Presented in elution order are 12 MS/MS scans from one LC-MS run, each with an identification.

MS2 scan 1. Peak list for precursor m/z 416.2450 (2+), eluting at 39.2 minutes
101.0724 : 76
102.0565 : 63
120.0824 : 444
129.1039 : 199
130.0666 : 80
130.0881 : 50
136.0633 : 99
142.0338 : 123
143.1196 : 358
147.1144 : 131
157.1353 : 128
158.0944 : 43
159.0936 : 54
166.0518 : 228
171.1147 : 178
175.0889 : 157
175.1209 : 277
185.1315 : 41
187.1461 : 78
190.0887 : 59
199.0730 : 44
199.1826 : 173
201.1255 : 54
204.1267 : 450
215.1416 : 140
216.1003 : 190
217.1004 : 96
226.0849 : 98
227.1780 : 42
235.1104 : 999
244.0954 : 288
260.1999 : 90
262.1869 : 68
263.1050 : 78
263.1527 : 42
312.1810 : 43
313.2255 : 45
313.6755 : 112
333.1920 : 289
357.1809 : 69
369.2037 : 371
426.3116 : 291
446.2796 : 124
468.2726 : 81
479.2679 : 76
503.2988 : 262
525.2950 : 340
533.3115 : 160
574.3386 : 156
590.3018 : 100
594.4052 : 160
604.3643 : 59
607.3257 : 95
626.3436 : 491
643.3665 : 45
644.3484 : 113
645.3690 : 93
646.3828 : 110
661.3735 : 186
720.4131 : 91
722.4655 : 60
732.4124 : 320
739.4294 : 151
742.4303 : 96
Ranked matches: {"VAQSWLK": "99%"}
Mods: none | Chemical formula: C39H62N10O10 | Mass error: +12.5 ppm | Intensity explained: 20% | Bonds covered: 6 of 6
Explained peaks: 147.1144 [y1] | 260.1999 [y2] | 446.2796 [y3] | 533.3115 [y4] | 661.3735 [y5] | 732.4124 [y6] | 171.1147 [b2] | 129.1039 [y1-H2O] | 130.0881 [y1-NH3] | 643.3665 [y5-H2O] | 644.3484 [y5-NH3] | 143.1196 [a2] | 101.0724 [immonium Q] | 159.0936 [immonium W]

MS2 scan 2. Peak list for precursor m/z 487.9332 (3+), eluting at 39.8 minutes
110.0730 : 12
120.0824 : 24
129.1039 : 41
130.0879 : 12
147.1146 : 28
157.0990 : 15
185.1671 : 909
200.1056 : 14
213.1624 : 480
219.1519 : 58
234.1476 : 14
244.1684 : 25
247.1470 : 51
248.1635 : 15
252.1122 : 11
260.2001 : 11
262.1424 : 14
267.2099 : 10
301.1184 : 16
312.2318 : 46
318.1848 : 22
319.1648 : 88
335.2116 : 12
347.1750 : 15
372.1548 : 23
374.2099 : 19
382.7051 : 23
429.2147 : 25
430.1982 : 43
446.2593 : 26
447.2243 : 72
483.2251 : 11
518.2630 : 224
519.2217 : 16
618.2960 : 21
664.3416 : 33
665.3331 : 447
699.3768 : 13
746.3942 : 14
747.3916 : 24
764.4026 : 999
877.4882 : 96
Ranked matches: {"AKLEEAGVSMGEIK": "90%"}
Mods: none | Chemical formula: C62H108N16O22S | Mass error: +15.9 ppm | Intensity explained: 3% | Bonds covered: 4 of 13
Explained peaks: 147.1146 [y1] | 260.2001 [y2] | 664.3416 [y6] | 699.3768 [b7] | 129.1039 [y1-H2O] | 130.0879 [y1-NH3]
Looks chimeric with: VIVFAQGDK (2+, m/z 488.78): 213.1624 [b2] | 262.1424 [y2] | 312.2318 [b3] | 319.1648 [y3] | 447.2243 [y4] | 518.2630 [y5] | 665.3331 [y6] | 764.4026 [y7] | 877.4882 [y8]

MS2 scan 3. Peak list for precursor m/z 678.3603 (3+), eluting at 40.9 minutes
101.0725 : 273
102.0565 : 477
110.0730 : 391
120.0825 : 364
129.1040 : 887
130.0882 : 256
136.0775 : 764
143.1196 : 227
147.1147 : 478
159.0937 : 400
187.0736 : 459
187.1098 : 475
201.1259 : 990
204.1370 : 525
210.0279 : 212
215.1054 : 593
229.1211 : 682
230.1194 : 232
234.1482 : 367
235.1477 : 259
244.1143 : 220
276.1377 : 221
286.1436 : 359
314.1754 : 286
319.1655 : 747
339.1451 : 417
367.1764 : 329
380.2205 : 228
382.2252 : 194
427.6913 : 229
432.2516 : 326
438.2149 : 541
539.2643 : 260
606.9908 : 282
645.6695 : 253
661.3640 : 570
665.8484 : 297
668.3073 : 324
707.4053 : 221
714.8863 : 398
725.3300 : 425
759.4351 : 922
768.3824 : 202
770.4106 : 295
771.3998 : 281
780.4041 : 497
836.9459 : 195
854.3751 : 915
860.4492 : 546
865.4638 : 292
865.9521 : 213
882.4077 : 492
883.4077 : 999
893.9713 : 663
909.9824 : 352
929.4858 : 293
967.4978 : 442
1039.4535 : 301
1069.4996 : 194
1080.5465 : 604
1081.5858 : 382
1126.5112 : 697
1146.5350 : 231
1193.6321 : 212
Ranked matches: {"VDVYQHEFQKPESLVSK": "99%"}
Mods: none | Chemical formula: C92H141N23O29 | Mass error: +16.0 ppm | Intensity explained: 41% | Bonds covered: 8 of 16
Explained peaks: 147.1147 [y1] | 234.1482 [y2] | 759.4351 [y7] | 380.2205 [y7^2] | 714.8863 [y12^2] | 860.4492 [y14^2] | 909.9824 [y15^2] | 606.9908 [y15^3] | 967.4978 [y16^2] | 215.1054 [b2] | 314.1754 [b3] | 1146.5350 [b9] | 129.1040 [y1-H2O] | 130.0882 [y1-NH3] | 770.4106 [y13-NH3^2] | 725.3300 [b6-NH3] | 854.3751 [b7-NH3] | 427.6913 [b7-NH3^2] | 187.1098 [a2] | 101.0725 [immonium Q] | 102.0565 [immonium E] | 110.0730 [immonium H] | 120.0825 [immonium F] | 136.0775 [immonium Y]

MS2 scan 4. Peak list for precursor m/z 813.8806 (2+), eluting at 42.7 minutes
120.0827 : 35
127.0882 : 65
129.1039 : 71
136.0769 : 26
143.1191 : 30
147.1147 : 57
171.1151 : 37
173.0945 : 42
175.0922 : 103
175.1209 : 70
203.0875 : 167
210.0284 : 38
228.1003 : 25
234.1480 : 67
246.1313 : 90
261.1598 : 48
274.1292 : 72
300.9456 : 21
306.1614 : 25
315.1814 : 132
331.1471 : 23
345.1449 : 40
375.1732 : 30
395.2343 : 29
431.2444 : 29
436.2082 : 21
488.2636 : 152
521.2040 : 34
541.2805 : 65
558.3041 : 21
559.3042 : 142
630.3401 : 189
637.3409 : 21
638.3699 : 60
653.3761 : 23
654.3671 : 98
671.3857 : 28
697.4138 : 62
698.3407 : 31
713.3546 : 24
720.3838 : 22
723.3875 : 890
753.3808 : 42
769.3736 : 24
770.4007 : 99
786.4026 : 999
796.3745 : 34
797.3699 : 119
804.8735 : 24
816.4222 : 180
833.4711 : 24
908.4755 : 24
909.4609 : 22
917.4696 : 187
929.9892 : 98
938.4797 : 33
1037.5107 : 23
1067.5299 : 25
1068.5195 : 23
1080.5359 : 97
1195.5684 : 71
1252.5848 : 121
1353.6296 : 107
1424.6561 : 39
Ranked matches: {"AMATGDYTWAAGGQAR": "99%"}
Mods: none | Chemical formula: C69H103N21O23S | Mass error: +12.9 ppm | Intensity explained: 32% | Bonds covered: 12 of 15
Explained peaks: 175.1209 [y1] | 431.2444 [y4] | 488.2636 [y5] | 559.3042 [y6] | 630.3401 [y7] | 816.4222 [y8] | 917.4696 [y9] | 1080.5359 [y10] | 1195.5684 [y11] | 1252.5848 [y12] | 1353.6296 [y13] | 203.0875 [b2] | 375.1732 [b4] | 175.0922 [a2] | 246.1313 [a3] | 804.8735 [precursor-H2O^2] | 345.1449 [ATGD internal] | 136.0769 [immonium Y]

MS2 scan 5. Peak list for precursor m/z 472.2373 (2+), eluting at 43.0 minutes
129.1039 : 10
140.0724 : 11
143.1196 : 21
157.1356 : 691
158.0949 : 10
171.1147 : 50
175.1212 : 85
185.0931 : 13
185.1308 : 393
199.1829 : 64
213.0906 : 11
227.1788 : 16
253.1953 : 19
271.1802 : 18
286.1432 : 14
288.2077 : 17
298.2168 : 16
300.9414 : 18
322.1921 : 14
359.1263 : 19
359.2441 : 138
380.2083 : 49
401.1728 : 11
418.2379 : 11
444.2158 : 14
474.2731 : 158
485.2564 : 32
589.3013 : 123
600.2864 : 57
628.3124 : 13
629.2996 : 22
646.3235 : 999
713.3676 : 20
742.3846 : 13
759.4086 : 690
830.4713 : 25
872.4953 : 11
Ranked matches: {"ETIDYFR": "90%"}
Mods: none | Chemical formula: C43H62N10O14 | Mass error: +16.3 ppm | Intensity explained: 6% | Bonds covered: 5 of 6
Explained peaks: 175.1212 [y1] | 322.1921 [y2] | 485.2564 [y3] | 600.2864 [y4] | 713.3676 [y5] | 158.0949 [y1-NH3] | 213.0906 [b2-H2O]

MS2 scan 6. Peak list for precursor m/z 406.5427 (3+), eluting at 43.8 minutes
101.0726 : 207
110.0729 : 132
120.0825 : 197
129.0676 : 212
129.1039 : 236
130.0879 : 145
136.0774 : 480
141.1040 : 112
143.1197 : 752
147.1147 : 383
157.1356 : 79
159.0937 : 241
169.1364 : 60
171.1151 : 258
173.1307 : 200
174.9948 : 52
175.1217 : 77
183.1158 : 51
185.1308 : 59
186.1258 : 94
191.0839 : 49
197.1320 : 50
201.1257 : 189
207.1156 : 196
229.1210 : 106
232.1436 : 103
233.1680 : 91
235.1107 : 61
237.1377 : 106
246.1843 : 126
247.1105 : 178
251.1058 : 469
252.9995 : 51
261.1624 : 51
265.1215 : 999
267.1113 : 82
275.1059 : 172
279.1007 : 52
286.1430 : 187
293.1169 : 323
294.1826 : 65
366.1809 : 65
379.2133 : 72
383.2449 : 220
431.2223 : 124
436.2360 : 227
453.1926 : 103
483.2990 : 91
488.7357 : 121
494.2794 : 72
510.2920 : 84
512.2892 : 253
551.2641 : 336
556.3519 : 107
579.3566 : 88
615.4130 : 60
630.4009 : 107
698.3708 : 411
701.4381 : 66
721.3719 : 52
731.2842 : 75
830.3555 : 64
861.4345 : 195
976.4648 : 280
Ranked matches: {"AGLDYWEHVK": "99%"}
Mods: none | Chemical formula: C57H80N14O16 | Mass error: +15.2 ppm | Intensity explained: 38% | Bonds covered: 8 of 9
Explained peaks: 147.1147 [y1] | 246.1843 [y2] | 383.2449 [y3] | 512.2892 [y4] | 698.3708 [y5] | 861.4345 [y6] | 431.2223 [y6^2] | 976.4648 [y7] | 488.7357 [y7^2] | 129.0676 [b2] | 129.1039 [y1-H2O] | 130.0879 [y1-NH3] | 494.2794 [y4-H2O] | 101.0726 [a2] | 286.1430 [GLD internal] | 366.1809 [EHV internal] | 453.1926 [WEH internal] | 110.0729 [immonium H] | 136.0774 [immonium Y] | 159.0937 [immonium W]

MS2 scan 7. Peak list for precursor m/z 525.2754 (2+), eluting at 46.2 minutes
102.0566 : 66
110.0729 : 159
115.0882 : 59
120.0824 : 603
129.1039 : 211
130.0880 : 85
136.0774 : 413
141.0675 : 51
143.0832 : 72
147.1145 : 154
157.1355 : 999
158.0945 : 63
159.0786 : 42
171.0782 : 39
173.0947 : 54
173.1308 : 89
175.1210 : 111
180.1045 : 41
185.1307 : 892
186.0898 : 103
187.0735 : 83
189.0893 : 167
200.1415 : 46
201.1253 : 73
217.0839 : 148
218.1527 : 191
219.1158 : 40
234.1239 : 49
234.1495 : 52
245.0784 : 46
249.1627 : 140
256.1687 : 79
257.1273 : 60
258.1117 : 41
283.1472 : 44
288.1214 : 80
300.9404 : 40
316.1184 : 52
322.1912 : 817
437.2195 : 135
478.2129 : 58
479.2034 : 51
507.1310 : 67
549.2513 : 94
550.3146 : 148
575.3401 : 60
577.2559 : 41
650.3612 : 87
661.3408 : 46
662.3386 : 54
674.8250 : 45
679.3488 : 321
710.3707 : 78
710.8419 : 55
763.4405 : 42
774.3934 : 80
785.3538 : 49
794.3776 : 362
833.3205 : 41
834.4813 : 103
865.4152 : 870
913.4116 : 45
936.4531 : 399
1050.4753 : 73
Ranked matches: {"LAADELDFR": "99%"}
Mods: none | Chemical formula: C46H72N12O16 | Mass error: +16.5 ppm | Intensity explained: 63% | Bonds covered: 7 of 8
Explained peaks: 175.1210 [y1] | 322.1912 [y2] | 437.2195 [y3] | 679.3488 [y5] | 794.3776 [y6] | 865.4152 [y7] | 936.4531 [y8] | 185.1307 [b2] | 256.1687 [b3] | 158.0945 [y1-NH3] | 661.3408 [y5-H2O] | 157.1355 [a2] | 115.0882 [AA-CO internal] | 143.0832 [AA internal] | 159.0786 [AD-CO internal] | 187.0735 [AD internal] | 217.0839 [DE-CO internal] | 245.0784 [DE internal] | 258.1117 [AAD internal] | 316.1184 [ADE internal] | 102.0566 [immonium E] | 120.0824 [immonium F]
Looks chimeric with: QGYFALANAIHQAHEDDAK (4+, m/z 525.51): 147.1145 [y1] | 186.0898 [b2] | 218.1527 [y2] | 577.2559 [y5] | 785.3538 [y7] | 913.4116 [y8] | 1050.4753 [y9]

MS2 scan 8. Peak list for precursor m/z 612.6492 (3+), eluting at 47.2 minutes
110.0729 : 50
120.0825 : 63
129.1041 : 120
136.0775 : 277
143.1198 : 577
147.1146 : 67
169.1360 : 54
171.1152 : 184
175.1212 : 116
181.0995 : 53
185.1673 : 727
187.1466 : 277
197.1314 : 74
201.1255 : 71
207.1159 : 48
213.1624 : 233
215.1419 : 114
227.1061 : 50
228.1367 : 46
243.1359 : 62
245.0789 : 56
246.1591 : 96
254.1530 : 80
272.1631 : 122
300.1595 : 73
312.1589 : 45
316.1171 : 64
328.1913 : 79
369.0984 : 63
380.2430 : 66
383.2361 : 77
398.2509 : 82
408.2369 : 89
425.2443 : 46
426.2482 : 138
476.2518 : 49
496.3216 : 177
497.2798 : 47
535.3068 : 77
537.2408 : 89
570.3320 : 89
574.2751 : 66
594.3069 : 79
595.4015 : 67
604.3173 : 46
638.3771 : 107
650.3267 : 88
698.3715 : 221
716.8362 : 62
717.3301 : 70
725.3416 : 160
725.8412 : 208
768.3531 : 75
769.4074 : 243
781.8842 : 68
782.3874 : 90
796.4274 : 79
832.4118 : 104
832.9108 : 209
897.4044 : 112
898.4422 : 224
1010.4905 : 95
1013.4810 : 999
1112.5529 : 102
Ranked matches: {"AKAEGIPEINYLDGM[Oxidation]AK": "90%"}
Mods: oxidation on M15 | Chemical formula: C80H130N20O27S | Mass error: +6.7 ppm | Intensity explained: 11% | Bonds covered: 5 of 16
Explained peaks: 147.1146 [y1] | 537.2408 [y5] | 650.3267 [y6] | 570.3320 [b6] | 796.4274 [b8] | 129.1041 [y1-H2O] | 201.1255 [y2-NH3] | 254.1530 [b3-NH3] | 136.0775 [immonium Y]
Looks chimeric with: LVDEAYNFVR (2+, m/z 613.32): 175.1212 [y1] | 213.1624 [b2] | 328.1913 [b3] | 535.3068 [y4] | 698.3715 [y5] | 769.4074 [y6] | 1013.4810 [y8] | 1112.5529 [y9]

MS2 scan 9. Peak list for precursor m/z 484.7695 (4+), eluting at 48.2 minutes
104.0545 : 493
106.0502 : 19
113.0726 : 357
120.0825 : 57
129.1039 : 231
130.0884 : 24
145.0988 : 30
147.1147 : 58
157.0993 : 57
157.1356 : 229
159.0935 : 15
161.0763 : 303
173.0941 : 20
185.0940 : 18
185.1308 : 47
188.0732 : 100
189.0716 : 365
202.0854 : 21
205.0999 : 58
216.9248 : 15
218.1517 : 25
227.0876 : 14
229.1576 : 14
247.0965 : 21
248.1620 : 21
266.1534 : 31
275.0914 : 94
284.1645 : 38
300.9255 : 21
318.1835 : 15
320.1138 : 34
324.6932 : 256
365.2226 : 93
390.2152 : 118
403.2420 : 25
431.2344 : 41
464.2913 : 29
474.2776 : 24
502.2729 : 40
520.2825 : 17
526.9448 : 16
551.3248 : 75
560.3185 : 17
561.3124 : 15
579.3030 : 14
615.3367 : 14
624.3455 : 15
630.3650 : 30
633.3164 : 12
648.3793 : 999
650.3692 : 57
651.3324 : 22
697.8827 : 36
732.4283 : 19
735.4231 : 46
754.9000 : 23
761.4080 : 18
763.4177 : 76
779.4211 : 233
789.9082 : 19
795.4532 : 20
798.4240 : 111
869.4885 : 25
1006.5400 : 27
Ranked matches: {"AIGVSNFQIHHLEELTK": "90%"}
Mods: none | Chemical formula: C87H138N24O26 | Mass error: +14.2 ppm | Intensity explained: 19% | Bonds covered: 11 of 16
Explained peaks: 147.1147 [y1] | 248.1620 [y2] | 732.4283 [y6] | 869.4885 [y7] | 1006.5400 [y8] | 560.3185 [y9^2] | 624.3455 [y10^2] | 697.8827 [y11^2] | 754.9000 [y12^2] | 798.4240 [y13^2] | 185.1308 [b2] | 129.1039 [y1-H2O] | 130.0884 [y1-NH3] | 615.3367 [y10-H2O^2] | 789.9082 [y13-NH3^2] | 650.3692 [b12-H2O^2] | 157.1356 [a2] | 120.0825 [immonium F]

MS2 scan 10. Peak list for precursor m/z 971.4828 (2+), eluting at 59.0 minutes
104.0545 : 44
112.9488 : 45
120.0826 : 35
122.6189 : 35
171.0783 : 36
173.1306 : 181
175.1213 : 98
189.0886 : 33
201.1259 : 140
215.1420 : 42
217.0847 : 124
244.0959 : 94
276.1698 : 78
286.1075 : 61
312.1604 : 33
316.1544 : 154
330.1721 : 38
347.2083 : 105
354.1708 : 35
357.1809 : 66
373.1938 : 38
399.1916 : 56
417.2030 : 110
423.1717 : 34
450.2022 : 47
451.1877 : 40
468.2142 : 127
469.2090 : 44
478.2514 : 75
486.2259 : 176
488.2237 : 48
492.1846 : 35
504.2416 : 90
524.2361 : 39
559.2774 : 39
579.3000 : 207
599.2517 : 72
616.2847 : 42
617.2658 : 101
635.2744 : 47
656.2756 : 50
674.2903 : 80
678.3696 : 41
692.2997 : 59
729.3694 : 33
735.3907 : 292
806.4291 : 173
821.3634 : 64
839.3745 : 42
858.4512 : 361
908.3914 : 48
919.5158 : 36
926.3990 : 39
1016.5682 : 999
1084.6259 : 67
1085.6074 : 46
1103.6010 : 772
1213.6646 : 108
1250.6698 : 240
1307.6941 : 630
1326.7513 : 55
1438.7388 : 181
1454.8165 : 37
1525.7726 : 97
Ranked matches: {"SLDTSMGFSPLAGVTMATR": "99%"}
Mods: none | Chemical formula: C82H136N22O28S2 | Mass error: +9.0 ppm | Intensity explained: 77% | Bonds covered: 17 of 18
Explained peaks: 175.1213 [y1] | 276.1698 [y2] | 347.2083 [y3] | 478.2514 [y4] | 579.3000 [y5] | 678.3696 [y6] | 735.3907 [y7] | 806.4291 [y8] | 919.5158 [y9] | 1016.5682 [y10] | 1103.6010 [y11] | 1250.6698 [y12] | 1307.6941 [y13] | 1438.7388 [y14] | 1525.7726 [y15] | 201.1259 [b2] | 316.1544 [b3] | 417.2030 [b4] | 504.2416 [b5] | 635.2744 [b6] | 692.2997 [b7] | 839.3745 [b8] | 926.3990 [b9] | 399.1916 [b4-H2O] | 486.2259 [b5-H2O] | 617.2658 [b6-H2O] | 674.2903 [b7-H2O] | 821.3634 [b8-H2O] | 908.3914 [b9-H2O] | 173.1306 [a2] | 171.0783 [TS-H2O internal] | 189.0886 [TS internal] | 217.0847 [DT internal] | 312.1604 [LDT-H2O internal] | 330.1721 [LDT internal] | 423.1717 [SMGF internal] | 104.0545 [immonium M] | 120.0826 [immonium F]

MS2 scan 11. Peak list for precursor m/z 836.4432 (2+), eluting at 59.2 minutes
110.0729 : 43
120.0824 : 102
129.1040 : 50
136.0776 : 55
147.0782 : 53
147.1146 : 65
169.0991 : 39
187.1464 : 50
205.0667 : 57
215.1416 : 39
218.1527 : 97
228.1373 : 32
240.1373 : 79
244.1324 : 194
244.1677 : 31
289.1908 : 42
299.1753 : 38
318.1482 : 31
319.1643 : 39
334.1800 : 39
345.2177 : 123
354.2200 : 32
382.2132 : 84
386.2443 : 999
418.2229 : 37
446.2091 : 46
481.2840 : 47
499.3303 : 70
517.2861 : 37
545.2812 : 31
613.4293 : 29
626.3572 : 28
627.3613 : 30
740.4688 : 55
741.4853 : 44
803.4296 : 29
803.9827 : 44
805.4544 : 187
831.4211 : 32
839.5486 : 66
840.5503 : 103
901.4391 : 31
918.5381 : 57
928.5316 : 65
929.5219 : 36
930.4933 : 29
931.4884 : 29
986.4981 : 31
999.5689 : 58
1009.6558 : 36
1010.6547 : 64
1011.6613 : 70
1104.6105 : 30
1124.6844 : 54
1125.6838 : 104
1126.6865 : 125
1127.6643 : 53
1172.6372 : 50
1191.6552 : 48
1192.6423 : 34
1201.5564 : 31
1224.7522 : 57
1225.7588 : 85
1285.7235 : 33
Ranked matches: {"YGIM[Oxidation]SWIPSYLPTK": "90%"}
Mods: oxidation on M4 | Chemical formula: C80H118N16O21S | Mass error: +20.3 ppm | Intensity explained: 14% | Bonds covered: 6 of 13
Explained peaks: 147.1146 [y1] | 345.2177 [y3] | 805.4544 [y7] | 918.5381 [y8] | 1191.6552 [y10] | 334.1800 [b3] | 129.1040 [y1-H2O] | 136.0776 [immonium Y]
Looks chimeric with: AGLGM[Oxidation]VDGIVQLIPAAK (2+, m/z 834.98): 218.1527 [y2] | 289.1908 [y3] | 299.1753 [b4] | 386.2443 [y4] | 446.2091 [b5] | 499.3303 [y5] | 545.2812 [b6] | 839.5486 [y8] | 1009.6558 [y10] | 1124.6844 [y11]

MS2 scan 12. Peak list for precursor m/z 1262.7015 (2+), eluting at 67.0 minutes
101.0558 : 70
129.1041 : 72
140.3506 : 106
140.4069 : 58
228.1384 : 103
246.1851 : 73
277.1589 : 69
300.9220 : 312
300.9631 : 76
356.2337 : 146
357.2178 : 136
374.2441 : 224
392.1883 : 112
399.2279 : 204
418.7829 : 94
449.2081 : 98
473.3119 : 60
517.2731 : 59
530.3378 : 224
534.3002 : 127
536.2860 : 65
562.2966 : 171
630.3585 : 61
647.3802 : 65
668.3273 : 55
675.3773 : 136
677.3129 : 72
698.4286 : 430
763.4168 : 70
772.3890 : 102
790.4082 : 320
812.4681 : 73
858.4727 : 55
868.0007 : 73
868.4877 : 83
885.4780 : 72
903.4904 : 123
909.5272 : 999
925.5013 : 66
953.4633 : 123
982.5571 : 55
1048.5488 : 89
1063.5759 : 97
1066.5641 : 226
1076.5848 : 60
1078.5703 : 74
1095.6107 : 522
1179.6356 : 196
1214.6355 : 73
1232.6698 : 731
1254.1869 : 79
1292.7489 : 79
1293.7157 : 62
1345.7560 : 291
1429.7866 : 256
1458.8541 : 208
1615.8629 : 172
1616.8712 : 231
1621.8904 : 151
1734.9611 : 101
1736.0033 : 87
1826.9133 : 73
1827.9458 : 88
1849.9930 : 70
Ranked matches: {"LGLDYLDLYLIHWPNPAGVQVK": "99%"}
Mods: none | Chemical formula: C121H182N28O31 | Mass error: +14.2 ppm | Intensity explained: 82% | Bonds covered: 16 of 21
Explained peaks: 246.1851 [y2] | 374.2441 [y3] | 473.3119 [y4] | 530.3378 [y5] | 698.4286 [y7] | 812.4681 [y8] | 909.5272 [y9] | 1095.6107 [y10] | 1232.6698 [y11] | 1345.7560 [y12] | 1458.8541 [y13] | 1621.8904 [y14] | 1734.9611 [y15] | 868.0007 [y15^2] | 1849.9930 [y16] | 925.5013 [y16^2] | 1063.5759 [y18^2] | 399.2279 [b4] | 562.2966 [b5] | 675.3773 [b6] | 790.4082 [b7] | 903.4904 [b8] | 1066.5641 [b9] | 1179.6356 [b10] | 1292.7489 [b11] | 1429.7866 [b12] | 1615.8629 [b13] | 129.1041 [y1-H2O] | 356.2337 [y3-H2O] | 357.2178 [y3-NH3] | 1078.5703 [y10-NH3] | 772.3890 [b7-H2O] | 885.4780 [b8-H2O] | 1048.5488 [b9-H2O] | 534.3002 [a5] | 647.3802 [a6] | 1254.1869 [precursor-NH3^2] | 228.1384 [VQ internal] | 277.1589 [YL internal] | 392.1883 [LDY internal] | 449.2081 [GLDY internal] | 536.2860 [PNPAGV internal] | 1616.8712 [b13 iso1]

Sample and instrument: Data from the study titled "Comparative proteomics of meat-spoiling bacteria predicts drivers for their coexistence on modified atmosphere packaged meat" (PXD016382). The sample: material: bacterial cells; medium: meat simulation medium; time: exponential growth phase. enzyme=trypsin. Instrument: Q Exactive HF-X (fragmentation by HCD).